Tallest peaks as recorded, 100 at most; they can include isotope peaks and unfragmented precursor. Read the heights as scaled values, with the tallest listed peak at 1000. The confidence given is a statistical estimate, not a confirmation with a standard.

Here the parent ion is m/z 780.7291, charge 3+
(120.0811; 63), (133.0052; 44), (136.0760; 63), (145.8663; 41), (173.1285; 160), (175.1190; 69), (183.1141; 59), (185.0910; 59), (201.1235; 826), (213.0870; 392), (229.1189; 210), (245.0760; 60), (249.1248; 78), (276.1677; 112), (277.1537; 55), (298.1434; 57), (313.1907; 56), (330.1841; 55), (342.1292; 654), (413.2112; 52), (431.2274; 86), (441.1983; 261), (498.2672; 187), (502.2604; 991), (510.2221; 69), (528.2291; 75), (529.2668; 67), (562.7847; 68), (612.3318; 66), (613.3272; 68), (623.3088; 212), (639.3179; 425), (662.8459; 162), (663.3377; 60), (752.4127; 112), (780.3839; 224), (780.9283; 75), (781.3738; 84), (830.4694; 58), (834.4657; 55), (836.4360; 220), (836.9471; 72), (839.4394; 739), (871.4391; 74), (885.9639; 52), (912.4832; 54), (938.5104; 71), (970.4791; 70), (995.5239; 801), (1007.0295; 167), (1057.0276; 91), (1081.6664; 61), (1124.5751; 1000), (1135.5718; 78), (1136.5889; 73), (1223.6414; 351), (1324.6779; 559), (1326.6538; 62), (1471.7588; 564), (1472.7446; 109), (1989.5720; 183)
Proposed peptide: DLPDEVSIFTVEGVSLHPETR (prob. 0.99)
Elemental formula: C103H162N26O36; Calculated mass: 2339.1645 Da; Share of listed intensity explained: 77%; From protein: cyclin-dependent kinase (LOC113507794, A0A7E5X032); Location: 481-501; Organism: Trichoplusia ni
Annotated peaks: 175.1190 -> y(1), 276.1677 -> y(2), 502.2604 -> y(4), 639.3179 -> y(5), 752.4127 -> y(6), 839.4394 -> y(7), 938.5104 -> y(8), 995.5239 -> y(9), 498.2672 -> y(9)^2+, 1124.5751 -> y(10), 562.7847 -> y(10)^2+, 1223.6414 -> y(11), 612.3318 -> y(11)^2+, 1324.6779 -> y(12), 662.8459 -> y(12)^2+, 1471.7588 -> y(13), 836.4360 -> y(15)^2+, 885.9639 -> y(16)^2+, 229.1189 -> b(2), 441.1983 -> b(4), 201.1235 -> a(2), 185.0910 -> int(PD-28), 213.0870 -> int(PD), 245.0760 -> int(DE), 249.1248 -> int(FT), 342.1292 -> int(PDE), 528.2291 -> int(PDEVS), 120.0811 -> Imm-F

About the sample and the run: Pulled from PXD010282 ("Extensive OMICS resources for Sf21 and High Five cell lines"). Species listed for the study: Spodoptera frugiperda and Trichoplusia ni. The sample: strain: High Five; material: cells; extract: tryptic peptides, high pH reversed-phase prefractionated; method: MaxQuant Andromeda peak list, HCD FTMS. Proteolysis: trypsin. The peak lists were processed by MaxQuant, which moves fragments of known charge to their 1+ m/z.